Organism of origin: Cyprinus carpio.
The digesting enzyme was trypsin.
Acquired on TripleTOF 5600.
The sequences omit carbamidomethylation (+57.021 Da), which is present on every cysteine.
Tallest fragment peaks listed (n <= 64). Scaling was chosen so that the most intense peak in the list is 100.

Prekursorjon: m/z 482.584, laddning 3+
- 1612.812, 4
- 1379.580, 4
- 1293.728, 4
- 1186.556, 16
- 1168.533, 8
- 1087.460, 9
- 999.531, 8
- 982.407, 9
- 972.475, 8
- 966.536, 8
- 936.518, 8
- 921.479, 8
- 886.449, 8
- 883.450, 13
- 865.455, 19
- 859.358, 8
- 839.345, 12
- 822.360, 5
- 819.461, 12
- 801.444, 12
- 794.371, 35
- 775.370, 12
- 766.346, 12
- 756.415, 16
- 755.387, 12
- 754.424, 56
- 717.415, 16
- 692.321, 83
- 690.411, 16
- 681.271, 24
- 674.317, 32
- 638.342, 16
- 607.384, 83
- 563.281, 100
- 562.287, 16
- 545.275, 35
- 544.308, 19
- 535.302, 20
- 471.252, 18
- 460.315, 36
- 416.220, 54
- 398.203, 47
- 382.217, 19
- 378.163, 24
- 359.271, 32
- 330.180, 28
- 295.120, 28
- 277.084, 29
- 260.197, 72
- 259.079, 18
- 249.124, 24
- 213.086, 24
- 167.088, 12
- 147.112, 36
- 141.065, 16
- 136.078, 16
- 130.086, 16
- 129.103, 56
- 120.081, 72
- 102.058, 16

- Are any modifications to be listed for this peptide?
  Yes, this peptide carries oxidation on M7.

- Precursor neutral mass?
  Neutral mass: 1444.730 Da; formula: (m/z − 1.00728) × 3.

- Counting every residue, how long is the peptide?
  12 amino acid residues.

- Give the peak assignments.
  147.112 y1, 260.197 y2, 359.271 y3, 460.315 y4, 607.384 y5, 754.424 y6, 883.450 y7, 416.220 b4, 563.281 b5, 692.321 b6, 839.345 b7, 1087.460 b9, 1186.556 b10, 129.103 y1-H2O, 130.086 y1-NH3, 819.461 y7-CH4SO, 865.455 y7-H2O, 966.536 y8-CH4SO, 398.203 b4-H2O, 545.275 b5-H2O, 674.317 b6-H2O, 1168.533 b10-H2O, 249.124 int(TF), 277.084 int(EM[+15.9949]), 120.081 imm F

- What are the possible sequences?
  {"KGETFEM[+15.9949]FTVIK": "almost certain, 99%"}

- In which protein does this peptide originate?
  Uncharacterized protein lgals4 isoform X3 (lgals4, A0A9R0BDJ3), residues 121 to 132 (not unique: other genes encoding it, 10).

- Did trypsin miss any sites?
  Yes: after K1 (1 in all).